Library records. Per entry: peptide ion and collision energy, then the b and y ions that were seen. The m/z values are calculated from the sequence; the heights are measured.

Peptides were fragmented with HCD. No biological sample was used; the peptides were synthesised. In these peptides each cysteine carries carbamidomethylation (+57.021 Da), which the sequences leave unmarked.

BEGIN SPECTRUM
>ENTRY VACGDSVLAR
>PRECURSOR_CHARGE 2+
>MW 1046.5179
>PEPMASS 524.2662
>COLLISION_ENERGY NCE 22
#peak_mz	Relative	ion
171.113	205	b2
175.119	53	y1
246.156	49	y2
331.143	161	b3
359.240	58	y3
388.165	12	b4
439.213	999	y8++
458.309	29	y4
474.732	211	y9++
503.192	34	b5
545.341	77	y5
660.367	72	y6
689.292	20	b7
717.389	359	y7
877.420	413	y8
948.457	107	y9
END SPECTRUM

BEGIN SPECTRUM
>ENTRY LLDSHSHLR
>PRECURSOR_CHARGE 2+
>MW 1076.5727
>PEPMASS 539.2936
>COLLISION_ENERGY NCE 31
#peak_mz	Relative	ion
175.119	173	y1
227.175	139	b2
288.203	77	y2
325.180	155	y5++
342.202	74	b3
368.696	305	y6++
425.262	122	y3
426.210	482	y7++
429.234	17	b4
482.752	516	y8++
512.294	431	y4
566.293	53	b5
649.353	245	y5
653.325	22	b6
736.385	306	y6
790.384	29	b7
851.412	999	y7
903.468	23	b8
964.496	110	y8
END SPECTRUM

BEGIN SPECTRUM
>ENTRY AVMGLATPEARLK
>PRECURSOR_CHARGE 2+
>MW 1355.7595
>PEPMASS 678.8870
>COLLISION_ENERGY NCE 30
#peak_mz	Relative	ion
147.113	62	y1
171.113	265	b2
260.197	40	y2
302.153	161	b3
357.219	48	y6++
359.175	287	b4
407.743	31	y7++
416.298	22	y3
443.261	27	y8++
472.259	127	b5
487.335	142	y4
499.803	41	y9++
528.314	156	y10++
543.296	86	b6
593.834	467	y11++
643.368	31	y12++
644.344	92	b7
713.430	999	y6
814.478	591	y7
885.515	842	y8
998.599	137	y9
1055.621	393	y10
1186.661	221	y11
END SPECTRUM

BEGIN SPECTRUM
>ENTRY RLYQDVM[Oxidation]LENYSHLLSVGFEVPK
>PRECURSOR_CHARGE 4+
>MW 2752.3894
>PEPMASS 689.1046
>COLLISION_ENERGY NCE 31
#peak_mz	Relative	ion
147.113	88	y1
217.132	50	b3++
244.166	636	y2
270.192	52	b2
281.161	53	b4++
338.674	79	b5++
343.234	78	y3
388.208	77	b6++
433.256	121	b3
461.726	136	b7++
472.277	40	y4
518.268	90	b8++
561.314	126	b4
613.351	33	y11++
656.867	65	y12++
660.328	57	b16+++
660.336	57	y17+++
676.341	999	b5
738.398	60	y13++
775.410	461	b6
795.420	141	y14++
859.941	214	y15++
862.467	182	y8
889.930	61	b14++
916.483	237	y16++
922.445	197	b7
975.551	82	y9
989.988	198	b16++
990.001	198	y17++
1088.635	64	y10
1225.694	37	y11
END SPECTRUM

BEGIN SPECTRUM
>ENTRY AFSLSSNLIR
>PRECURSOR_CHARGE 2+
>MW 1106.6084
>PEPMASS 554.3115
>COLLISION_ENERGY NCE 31
#peak_mz	Relative	ion
175.119	71	y1
219.113	259	b2
288.203	39	y2
306.145	190	b3
401.287	27	y3
401.743	6	y7++
419.229	6	b4
445.259	4	y8++
506.261	5	b5
515.330	45	y4
602.362	217	y5
689.394	874	y6
802.478	274	y7
889.510	999	y8
1036.579	6	y9
END SPECTRUM